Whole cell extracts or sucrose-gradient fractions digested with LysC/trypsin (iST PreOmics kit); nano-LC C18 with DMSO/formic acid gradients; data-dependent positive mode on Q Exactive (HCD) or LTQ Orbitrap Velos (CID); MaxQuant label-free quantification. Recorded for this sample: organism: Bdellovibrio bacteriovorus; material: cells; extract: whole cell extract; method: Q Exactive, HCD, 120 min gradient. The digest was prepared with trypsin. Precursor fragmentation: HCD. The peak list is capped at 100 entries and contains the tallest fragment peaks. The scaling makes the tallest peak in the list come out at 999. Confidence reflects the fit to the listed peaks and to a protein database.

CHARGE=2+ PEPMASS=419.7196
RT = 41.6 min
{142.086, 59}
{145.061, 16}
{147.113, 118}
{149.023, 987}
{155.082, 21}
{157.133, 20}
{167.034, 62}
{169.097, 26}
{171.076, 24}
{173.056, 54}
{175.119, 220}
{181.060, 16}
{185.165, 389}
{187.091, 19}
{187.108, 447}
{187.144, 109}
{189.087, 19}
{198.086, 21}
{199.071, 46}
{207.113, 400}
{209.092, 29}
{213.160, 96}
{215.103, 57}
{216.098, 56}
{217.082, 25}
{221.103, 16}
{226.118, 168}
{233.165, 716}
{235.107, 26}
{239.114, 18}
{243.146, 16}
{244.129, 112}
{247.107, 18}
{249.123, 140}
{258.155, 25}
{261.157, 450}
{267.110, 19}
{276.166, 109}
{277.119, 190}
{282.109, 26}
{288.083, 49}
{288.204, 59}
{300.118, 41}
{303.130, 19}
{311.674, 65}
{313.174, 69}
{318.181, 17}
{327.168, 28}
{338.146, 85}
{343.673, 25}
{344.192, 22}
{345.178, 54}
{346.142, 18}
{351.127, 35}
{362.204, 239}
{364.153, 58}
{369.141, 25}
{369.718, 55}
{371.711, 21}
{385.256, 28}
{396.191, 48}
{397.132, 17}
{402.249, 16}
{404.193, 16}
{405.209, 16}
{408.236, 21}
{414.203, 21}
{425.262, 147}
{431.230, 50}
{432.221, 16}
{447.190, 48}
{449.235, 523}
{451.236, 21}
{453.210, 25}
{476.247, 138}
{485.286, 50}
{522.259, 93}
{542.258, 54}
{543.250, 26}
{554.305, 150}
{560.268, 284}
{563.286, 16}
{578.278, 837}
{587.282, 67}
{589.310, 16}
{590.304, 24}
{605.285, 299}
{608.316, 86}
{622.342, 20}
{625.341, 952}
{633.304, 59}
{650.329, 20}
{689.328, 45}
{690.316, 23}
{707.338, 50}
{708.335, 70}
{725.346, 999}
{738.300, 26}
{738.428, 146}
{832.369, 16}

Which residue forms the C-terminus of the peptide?
Lysine, symbol K.

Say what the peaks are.
147.11 [y1 +K]; 362.20 [y3 +TN]; 449.24 [y4 +S]; 725.35 [y6 +FE]; 261.16 [b2 +IF]; 578.28 [b5 +EST]; 243.15 [y2-18]; 244.13 [y2-17]; 344.19 [y3-18]; 345.18 [y3-17]; 431.23 [y4-18]; 707.34 [y6-18]; 560.27 [b5-18]; 233.17 [a2]; 303.13 [int STN]; 346.14 [int FES-18]; 364.15 [int FES]

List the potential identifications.
IFESTNK (high)

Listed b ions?
b2 and b5.

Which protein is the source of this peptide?
2-oxoadipate dioxygenase/decarboxylase (B9G79_07120, A0A1Z3N7B6, Bdellovibrio bacteriovorus), residues 259 to 265 (shared; other genes: 3).

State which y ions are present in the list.
y1, y3, y4 and y6.

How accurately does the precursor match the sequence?
Using the theoretical m/z of 419.7189, one obtains an error of +1.7 ppm.